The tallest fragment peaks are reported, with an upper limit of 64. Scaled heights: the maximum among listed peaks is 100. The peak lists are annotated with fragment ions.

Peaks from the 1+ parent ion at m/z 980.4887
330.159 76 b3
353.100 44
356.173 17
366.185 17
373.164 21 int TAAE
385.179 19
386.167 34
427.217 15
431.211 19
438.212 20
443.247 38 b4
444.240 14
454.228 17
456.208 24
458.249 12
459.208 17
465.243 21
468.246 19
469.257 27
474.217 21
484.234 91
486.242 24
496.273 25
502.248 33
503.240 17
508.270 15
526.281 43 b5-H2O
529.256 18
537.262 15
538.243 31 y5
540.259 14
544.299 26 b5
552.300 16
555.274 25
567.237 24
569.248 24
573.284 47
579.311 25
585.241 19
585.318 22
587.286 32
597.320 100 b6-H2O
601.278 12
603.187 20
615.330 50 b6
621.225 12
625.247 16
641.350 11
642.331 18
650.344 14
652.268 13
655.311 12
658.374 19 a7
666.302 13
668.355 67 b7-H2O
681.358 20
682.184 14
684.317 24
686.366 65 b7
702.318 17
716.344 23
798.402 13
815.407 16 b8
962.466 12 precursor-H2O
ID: TEVITAAEF
Conf.: 0.99
Could also be: none found
PTMs: none
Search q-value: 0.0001
Stretches of unproven order: T1-V3

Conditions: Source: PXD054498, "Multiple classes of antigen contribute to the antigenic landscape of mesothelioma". Origin (species): Homo sapiens. Experimental condition: material: pleural effusion cells; clinical group: epithelioid malignant pleural mesothelioma; extract: HLA class I peptides (W6/32 immunoprecipitation). The spectra come from peptides that were not subjected to protease digestion. Spectrometer: Bruker Daltonics timsTOF series.